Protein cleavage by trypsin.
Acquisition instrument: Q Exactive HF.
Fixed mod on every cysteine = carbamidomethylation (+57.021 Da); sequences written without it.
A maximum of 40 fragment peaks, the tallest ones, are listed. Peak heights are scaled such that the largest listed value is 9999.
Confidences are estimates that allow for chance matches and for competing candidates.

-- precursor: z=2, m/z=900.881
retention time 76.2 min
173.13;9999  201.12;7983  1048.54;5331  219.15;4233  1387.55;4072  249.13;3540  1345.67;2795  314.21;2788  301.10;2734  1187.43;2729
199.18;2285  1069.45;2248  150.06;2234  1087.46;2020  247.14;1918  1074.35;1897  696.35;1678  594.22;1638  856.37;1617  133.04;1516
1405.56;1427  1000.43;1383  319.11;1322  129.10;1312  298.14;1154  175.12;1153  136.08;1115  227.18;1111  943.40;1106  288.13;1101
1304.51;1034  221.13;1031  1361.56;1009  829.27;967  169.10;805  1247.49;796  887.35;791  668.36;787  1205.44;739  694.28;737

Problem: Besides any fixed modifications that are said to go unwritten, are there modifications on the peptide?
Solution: Modifications to report: none.

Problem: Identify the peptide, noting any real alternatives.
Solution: TVLMNHCSGSCGTFVM
Match confidence: confident, 99%

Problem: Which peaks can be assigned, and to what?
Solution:
173.13: a2
201.12: b2
219.15: internal FV-CO
1387.55: b13-H2O
249.13: y2
314.21: b3
301.10: internal CGT-H2O
1069.45: b10-H2O
150.06: y1
1087.46: b10
247.14: internal FV
696.35: b6
856.37: b7
133.04: Imm-C(cam)
1405.56: b13
1000.43: b9
319.11: internal CGT
943.40: b8
1304.51: b12
1247.49: b11
694.28: b13-H2O^2

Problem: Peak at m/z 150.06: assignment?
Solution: m/z 150.06 is identified as y1, representing the last residue (M), charge 1+.

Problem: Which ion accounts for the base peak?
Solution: Assignment for m/z 173.13: a2, i.e. the first 2 residues (TV), charge 1+, minus CO.

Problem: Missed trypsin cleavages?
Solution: Count: 0.

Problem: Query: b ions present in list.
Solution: b2, b3, b6, b7, b8, b9, b10, b11, b12 and b13.